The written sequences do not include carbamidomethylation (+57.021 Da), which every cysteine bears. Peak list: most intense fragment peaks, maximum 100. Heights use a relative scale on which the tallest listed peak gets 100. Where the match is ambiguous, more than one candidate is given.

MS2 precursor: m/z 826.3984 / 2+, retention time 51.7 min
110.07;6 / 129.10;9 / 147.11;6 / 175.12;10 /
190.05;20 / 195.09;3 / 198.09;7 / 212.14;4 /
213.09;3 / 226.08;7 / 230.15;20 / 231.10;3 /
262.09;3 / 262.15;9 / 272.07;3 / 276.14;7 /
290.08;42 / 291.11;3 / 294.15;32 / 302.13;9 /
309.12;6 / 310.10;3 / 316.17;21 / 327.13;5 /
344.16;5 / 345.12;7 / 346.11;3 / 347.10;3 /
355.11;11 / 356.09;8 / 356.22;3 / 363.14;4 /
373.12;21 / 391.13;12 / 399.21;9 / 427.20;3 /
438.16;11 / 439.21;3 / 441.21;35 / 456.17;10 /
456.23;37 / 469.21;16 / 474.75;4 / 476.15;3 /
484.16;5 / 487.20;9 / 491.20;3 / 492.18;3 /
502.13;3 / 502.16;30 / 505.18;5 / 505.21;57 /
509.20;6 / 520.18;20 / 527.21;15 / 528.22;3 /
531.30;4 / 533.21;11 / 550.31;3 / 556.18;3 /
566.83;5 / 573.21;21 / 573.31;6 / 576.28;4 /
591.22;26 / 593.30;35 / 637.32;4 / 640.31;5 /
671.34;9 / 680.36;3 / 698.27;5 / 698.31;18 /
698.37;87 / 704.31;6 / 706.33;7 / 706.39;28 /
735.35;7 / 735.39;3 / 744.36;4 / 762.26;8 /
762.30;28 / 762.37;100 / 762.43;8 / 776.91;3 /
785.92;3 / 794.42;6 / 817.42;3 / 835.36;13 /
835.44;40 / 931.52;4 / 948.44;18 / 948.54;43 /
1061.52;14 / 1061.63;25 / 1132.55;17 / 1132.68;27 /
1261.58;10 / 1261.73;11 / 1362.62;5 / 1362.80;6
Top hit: [Carbamyl]-N[Deamidated]MTEALLELHGHSR
P(correct): 99%
Could also be: none found
Mass error: +2.3 ppm
Order not fixed by the main ion series: N1-M2, L7-H10
Peak labels:
110.07 imm(H)
175.12 y1
262.09 a2
262.15 y2
272.07 b2-H2O
290.08 b2
302.13 internal-TEA
356.22 internal-LLE
363.14 a3
373.12 b3-H2O
391.13 b3
399.21 y3
439.21 y4-NH3
456.23 y4
474.75 y8^2
502.16 b4-H2O
520.18 b4
531.30 y9^2
573.21 b5-H2O

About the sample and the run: The sample was sourced from Homo sapiens. Recorded for this sample: clinical group: histologically normal; time: adult; material: frontal cortex; extract: basic reversed-phase peptide fractionation; method: basic reversed-phase fractionation, LTQ Orbitrap Elite; fraction: 13. The protease used was trypsin. Fragmentation was carried out by HCD.